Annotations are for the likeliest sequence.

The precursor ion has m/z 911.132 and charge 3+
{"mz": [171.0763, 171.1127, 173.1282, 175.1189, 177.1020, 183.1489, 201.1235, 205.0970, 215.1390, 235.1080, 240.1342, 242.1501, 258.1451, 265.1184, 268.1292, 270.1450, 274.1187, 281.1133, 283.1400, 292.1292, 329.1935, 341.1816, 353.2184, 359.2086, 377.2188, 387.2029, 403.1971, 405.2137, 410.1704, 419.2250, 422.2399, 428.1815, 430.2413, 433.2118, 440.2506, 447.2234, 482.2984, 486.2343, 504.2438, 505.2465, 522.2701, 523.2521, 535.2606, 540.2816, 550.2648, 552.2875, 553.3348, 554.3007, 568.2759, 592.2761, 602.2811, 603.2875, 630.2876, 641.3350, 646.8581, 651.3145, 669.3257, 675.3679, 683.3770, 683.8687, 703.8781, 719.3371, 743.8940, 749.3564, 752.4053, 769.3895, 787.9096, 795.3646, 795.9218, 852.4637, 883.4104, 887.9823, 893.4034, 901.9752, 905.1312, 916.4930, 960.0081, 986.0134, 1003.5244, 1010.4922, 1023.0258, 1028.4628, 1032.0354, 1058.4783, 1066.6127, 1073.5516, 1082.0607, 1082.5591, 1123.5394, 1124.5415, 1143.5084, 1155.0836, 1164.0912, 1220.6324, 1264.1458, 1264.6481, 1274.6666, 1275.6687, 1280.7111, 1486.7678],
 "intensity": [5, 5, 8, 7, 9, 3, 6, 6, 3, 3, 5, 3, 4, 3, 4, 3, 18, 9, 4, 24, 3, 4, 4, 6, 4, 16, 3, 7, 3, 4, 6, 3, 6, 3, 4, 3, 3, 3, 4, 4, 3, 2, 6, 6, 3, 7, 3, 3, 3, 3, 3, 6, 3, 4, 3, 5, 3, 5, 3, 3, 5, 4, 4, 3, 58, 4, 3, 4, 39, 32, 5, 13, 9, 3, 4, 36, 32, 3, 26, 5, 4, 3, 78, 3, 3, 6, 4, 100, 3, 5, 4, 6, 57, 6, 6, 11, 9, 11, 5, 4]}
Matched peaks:
| m/z | ion |
|---|---|
| 173.13 | SL-CO internal |
| 175.12 | y1+ |
| 177.10 | a2+ |
| 201.12 | SL internal |
| 205.10 | b2+ |
| 235.11 | FS internal |
| 242.15 | QI internal |
| 265.12 | YT internal |
| 274.12 | b3-H2O+ |
| 292.13 | b3+ |
| 377.22 | a4+ |
| 387.20 | b4-H2O+ |
| 405.21 | b4+ |
| 430.24 | y4+ |
| 540.28 | a5+ |
| 550.26 | b5-H2O+ |
| 568.28 | b5+ |
| 646.86 | y12++ |
| 651.31 | b6-H2O+ |
| 669.33 | b6+ |
| 675.37 | y13++ |
| 703.88 | y14++ |
| 743.89 | y15-NH3++ |
| 752.41 | y15++ |
| 795.36 | b8-H2O+ |
| 795.92 | y16++ |
| 852.46 | y17++ |
| 887.98 | y18++ |
| 905.13 | precursor-H2O+++ |
| 916.49 | y19++ |
| 960.01 | y20++ |
| 1003.52 | y21++ |
| 1023.03 | y22-H2O++ |
| 1028.46 | b11+ |
| 1032.04 | y22++ |
| 1066.61 | y10+ |
| 1073.55 | y23-H2O++ |
| 1082.56 | y23++ |
| 1123.54 | b12-H2O+ |
| 1155.08 | y24-H2O++ |
| 1164.09 | y24++ |
| 1220.63 | y25++ |
| 1264.15 | y26++ |
| 1264.65 | y26++ isotope |
| 1486.77 | y15-NH3+ |
Rank 1: GFSLYTGSSGALSPGGPQ(deam)AQIAPRPASR
Reliability: 0.80
Also possible: GFSLYTGSSGALSPGGPQAQ(deam)IAPRPASR (prob. 0.15)
Positional isomers that this scan does not fully resolve.
From protein: EMILIN-1 (EMILIN1, Q9Y6C2) | Location: 28-55 | Organism: Homo sapiens | Observed mass: 2730.374 Da

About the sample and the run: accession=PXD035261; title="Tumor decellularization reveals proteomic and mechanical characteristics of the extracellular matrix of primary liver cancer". Source organism: Homo sapiens. The digest was prepared with trypsin. Instrument: Orbitrap Fusion Lumos, HCD.